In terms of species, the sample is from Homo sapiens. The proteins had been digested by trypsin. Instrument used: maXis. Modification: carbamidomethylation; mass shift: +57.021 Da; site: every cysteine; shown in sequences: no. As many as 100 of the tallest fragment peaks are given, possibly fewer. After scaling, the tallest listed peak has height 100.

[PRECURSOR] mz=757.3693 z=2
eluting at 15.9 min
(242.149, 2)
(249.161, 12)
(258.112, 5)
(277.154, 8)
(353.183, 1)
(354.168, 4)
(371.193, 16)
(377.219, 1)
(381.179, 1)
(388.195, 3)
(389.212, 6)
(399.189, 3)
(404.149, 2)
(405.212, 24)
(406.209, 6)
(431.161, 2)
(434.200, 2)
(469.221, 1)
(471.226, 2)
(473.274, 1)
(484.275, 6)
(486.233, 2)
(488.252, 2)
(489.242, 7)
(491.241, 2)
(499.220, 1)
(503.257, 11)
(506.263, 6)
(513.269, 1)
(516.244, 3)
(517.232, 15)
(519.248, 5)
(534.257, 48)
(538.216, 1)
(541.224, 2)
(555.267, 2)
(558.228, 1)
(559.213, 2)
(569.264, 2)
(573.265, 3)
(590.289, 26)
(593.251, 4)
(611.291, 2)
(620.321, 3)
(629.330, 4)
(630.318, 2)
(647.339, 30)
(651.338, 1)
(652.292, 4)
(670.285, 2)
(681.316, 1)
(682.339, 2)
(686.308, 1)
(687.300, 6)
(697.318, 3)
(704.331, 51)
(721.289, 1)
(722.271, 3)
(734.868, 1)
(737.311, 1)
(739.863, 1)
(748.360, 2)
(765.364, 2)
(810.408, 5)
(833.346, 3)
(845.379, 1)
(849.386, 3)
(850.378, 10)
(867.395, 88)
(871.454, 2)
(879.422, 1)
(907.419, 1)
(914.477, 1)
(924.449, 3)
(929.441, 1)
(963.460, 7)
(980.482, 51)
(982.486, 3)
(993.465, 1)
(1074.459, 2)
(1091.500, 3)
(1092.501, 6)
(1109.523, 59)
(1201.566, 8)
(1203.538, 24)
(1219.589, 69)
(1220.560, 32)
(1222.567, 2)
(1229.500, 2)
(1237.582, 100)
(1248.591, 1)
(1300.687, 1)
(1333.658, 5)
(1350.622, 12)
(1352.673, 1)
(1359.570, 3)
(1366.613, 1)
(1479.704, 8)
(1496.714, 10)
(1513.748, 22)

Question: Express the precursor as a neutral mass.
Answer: It comes to 1512.724 Da, via (m/z − 1.00728) × 2.

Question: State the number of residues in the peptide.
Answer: A total of 12 residues.

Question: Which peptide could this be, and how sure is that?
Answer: YLQEIYNSNNQK
Match confidence: 99%

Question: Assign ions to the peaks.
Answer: 389.212 y3, 503.257 y4, 590.289 y5, 704.331 y6, 867.395 y7, 434.200 y7^2+, 980.482 y8, 1109.523 y9, 555.267 y9^2+, 1237.582 y10, 277.154 b2, 405.212 b3, 534.257 b4, 647.339 b5, 810.408 b6, 924.449 b7, 486.233 y4-NH3, 573.265 y5-NH3, 687.300 y6-NH3, 849.386 y7-H2O, 850.378 y7-NH3, 963.460 y8-NH3, 1091.500 y9-H2O, 1092.501 y9-NH3, 1220.560 y10-NH3, 516.244 b4-H2O, 517.232 b4-NH3, 629.330 b5-H2O, 630.318 b5-NH3, 907.419 b7-NH3, 993.465 b8-H2O, 249.161 a2, 377.219 a3, 506.263 a4, 748.360 precursor-H2O^2+, 242.149 int LQ, 353.183 int LQE-H2O, 371.193 int LQE, 484.275 int LQEI

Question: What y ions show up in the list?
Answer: y3, y4, y5, y6, y7, y8, y9 and y10.

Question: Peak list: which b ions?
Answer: b2, b3, b4, b5, b6 and b7.

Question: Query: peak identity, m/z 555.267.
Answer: At m/z 555.267 the ion is y9^2+, which denotes the last 9 residues (EIYNSNNQK), charge 2+.

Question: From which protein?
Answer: Fibrinogen gamma chain (FGG, P02679), residues 135 to 146.